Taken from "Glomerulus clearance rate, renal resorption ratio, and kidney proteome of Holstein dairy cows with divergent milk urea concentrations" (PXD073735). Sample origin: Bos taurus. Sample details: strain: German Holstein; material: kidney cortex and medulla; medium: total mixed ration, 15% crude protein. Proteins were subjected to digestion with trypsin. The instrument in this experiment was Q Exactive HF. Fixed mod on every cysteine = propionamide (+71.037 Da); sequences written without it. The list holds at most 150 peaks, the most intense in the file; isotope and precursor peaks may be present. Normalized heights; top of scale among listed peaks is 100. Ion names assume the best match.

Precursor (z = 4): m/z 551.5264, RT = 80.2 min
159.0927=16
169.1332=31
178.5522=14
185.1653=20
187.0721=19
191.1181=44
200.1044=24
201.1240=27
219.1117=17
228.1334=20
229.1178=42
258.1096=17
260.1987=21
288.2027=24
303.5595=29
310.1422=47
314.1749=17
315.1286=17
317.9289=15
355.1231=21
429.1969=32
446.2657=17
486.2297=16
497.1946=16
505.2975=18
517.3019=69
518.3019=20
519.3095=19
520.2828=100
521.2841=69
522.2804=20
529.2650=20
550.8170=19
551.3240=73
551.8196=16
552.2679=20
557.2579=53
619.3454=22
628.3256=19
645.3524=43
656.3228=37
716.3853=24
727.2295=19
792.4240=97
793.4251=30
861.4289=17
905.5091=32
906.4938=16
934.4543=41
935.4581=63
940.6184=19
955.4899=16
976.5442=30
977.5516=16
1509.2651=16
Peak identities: 260.1987 -> y2+; 446.2657 -> y4+; 517.3019 -> y5+; 645.3524 -> y6+; 792.4240 -> y7+; 905.5091 -> y8+; 976.5442 -> y9+; 229.1178 -> b2+; 429.1969 -> b4+; 557.2579 -> b5+; 656.3228 -> b6+; 628.3256 -> y6-NH3+; 314.1749 -> y6-H2O++; 201.1240 -> a2+; 529.2650 -> a5+; 258.1096 -> AGE internal; 315.1286 -> QDA internal; 518.3019 -> y5+ M+1; 793.4251 -> y7+ M+1; 977.5516 -> y9+ M+1
Plausible peptides:
1. IDEAQVEQDAQALFQAGELK (prob. 99%)
Modifications: none | Monoisotopic mass: 2202.0804 Da | Error: -1.8 ppm | Intensity explained: 40% | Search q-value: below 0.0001 | Precursor neutral mass: 2202.076 Da